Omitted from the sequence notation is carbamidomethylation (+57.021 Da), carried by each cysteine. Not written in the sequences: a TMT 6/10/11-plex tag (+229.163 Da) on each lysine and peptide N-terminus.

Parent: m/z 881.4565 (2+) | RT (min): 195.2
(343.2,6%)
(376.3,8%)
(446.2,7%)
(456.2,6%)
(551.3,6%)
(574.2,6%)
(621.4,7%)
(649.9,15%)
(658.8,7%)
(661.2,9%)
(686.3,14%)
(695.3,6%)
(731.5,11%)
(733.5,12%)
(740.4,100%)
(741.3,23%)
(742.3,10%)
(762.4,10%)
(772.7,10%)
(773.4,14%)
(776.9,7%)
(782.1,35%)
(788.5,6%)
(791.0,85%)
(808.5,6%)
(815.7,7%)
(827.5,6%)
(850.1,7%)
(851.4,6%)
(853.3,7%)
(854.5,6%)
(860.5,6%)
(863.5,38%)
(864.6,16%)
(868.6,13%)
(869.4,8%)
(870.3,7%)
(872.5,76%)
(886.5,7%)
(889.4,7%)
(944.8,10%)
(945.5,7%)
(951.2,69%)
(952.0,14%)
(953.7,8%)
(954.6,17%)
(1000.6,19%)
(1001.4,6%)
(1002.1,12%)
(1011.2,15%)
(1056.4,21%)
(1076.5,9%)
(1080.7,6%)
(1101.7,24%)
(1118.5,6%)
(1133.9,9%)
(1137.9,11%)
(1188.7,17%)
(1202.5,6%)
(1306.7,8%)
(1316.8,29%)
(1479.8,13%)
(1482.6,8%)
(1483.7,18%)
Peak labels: y3 +YTY at 446.2; y4 +Q at 574.2; y5 +S at 661.2; y6 +T at 762.4; y9 +SLN at 1076.5; y11 +TE at 1306.7; b1 +I at 343.2; b2 +I at 456.2; b4 +TE at 686.3; b5 +S at 773.4; b6 +L at 886.5; b7 +N at 1000.6; b8 +T at 1101.7; b9 +S at 1188.7; b10 +Q at 1316.8; b11 +Y at 1479.8; b6-18 at 868.6; precursor-18^2 at 872.5
Top candidate: IITESLNTSQYTY [secure, 99%]
Molecular formula: C76[13C]4H125N16[15N]O27; Calculated monoisotopic mass: 1760.9035 Da; Precursor error: -2.9 ppm; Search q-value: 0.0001; Order taken from the database: T3-E4, T12-Y13

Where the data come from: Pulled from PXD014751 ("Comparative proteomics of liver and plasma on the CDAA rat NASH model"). Source organism: Rattus norvegicus. Sample details: strain: Han Wistar (RjHan:WI); time: 12 weeks on diet; diet: CDAA and CSAA animals mixed in one TMT plex. Proteolytic enzyme: trypsin. These are CID spectra acquired on Orbitrap Fusion Lumos. Low-resolution MS/MS; allow 0.5 m/z on fragment masses.